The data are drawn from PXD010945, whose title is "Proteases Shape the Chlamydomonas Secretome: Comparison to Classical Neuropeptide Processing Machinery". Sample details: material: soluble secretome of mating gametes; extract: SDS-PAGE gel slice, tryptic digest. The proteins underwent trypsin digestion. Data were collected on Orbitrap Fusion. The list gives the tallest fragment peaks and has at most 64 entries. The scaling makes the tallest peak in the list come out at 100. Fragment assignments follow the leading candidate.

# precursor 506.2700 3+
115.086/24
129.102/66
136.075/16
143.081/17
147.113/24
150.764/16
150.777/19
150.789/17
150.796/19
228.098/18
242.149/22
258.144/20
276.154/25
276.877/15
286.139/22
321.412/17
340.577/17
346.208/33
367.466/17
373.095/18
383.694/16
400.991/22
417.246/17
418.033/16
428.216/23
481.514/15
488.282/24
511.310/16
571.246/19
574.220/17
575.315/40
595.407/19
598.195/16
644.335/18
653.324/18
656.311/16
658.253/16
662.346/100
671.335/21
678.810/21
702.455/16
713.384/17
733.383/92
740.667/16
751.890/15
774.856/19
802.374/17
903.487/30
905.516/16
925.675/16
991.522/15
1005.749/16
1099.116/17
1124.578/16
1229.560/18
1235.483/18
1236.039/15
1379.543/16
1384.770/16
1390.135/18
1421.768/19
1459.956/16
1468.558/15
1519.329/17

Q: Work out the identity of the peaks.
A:
m/z 147.113: y1
m/z 346.208: y4
m/z 417.246: y5
m/z 488.282: y6
m/z 575.315: y7
m/z 662.346: y8
m/z 733.383: y9
m/z 903.487: y11
m/z 143.081: b2
m/z 242.149: b3
m/z 428.216: b5
m/z 671.335: b8
m/z 129.102: y1-H2O
m/z 258.144: y3-NH3
m/z 644.335: y8-H2O
m/z 653.324: b8-H2O
m/z 115.086: a2
m/z 286.139: internal VAD

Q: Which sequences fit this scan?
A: AAVADVSGLASSAAAGAK
Confidence: 0.99

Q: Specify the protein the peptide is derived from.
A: Uncharacterized protein (CHLRE_06g263250v5, A0A2K3DMT2), residues 76 to 93.

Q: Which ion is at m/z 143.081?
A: m/z 143.081 represents b2, namely the first 2 residues (AA), charge 1+.

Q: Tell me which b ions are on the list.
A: b2, b3, b5 and b8.

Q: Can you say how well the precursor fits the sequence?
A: Calculated m/z 506.2704 implies an error of -0.7 ppm.